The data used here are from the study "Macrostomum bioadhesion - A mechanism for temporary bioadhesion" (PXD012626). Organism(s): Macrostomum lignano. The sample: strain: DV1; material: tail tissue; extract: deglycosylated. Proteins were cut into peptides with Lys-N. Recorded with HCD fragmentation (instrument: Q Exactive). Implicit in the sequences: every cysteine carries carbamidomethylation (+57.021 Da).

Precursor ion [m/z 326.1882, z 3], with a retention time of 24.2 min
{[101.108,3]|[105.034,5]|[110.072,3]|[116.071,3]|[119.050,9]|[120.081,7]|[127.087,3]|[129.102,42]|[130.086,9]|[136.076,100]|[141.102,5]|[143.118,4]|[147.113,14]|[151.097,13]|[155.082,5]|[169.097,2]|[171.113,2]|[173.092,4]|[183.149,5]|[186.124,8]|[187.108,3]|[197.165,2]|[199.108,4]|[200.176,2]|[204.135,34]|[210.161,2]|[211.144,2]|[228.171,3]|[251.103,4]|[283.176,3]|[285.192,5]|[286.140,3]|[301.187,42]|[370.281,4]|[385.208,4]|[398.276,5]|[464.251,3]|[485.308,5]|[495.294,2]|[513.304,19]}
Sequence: KVGIDYPGK, 50%; alternatively KVGLDYPGK, 50%
The I/L forms fit the peaks equally well.
Measured neutral mass: 975.543 Da
Explained peaks for the first candidate:
m/z 147.113: y1
m/z 204.135: y2
m/z 301.187: y3
m/z 151.097: y3^2
m/z 464.251: y4
m/z 228.171: b2
m/z 285.192: b3
m/z 398.276: b4
m/z 513.304: b5
m/z 129.102: y1-H2O
m/z 130.086: y1-NH3
m/z 186.124: y2-H2O
m/z 187.108: y2-NH3
m/z 283.176: y3-H2O
m/z 210.161: b2-H2O
m/z 211.144: b2-NH3
m/z 495.294: b5-H2O
m/z 101.108: a1
m/z 200.176: a2
m/z 370.281: a4
m/z 485.308: a5
m/z 127.087: PG-CO internal
m/z 143.118: GI-CO internal
m/z 155.082: PG internal
m/z 171.113: GI internal
m/z 286.140: GID internal
m/z 385.208: VGID internal
m/z 136.076: imm. Y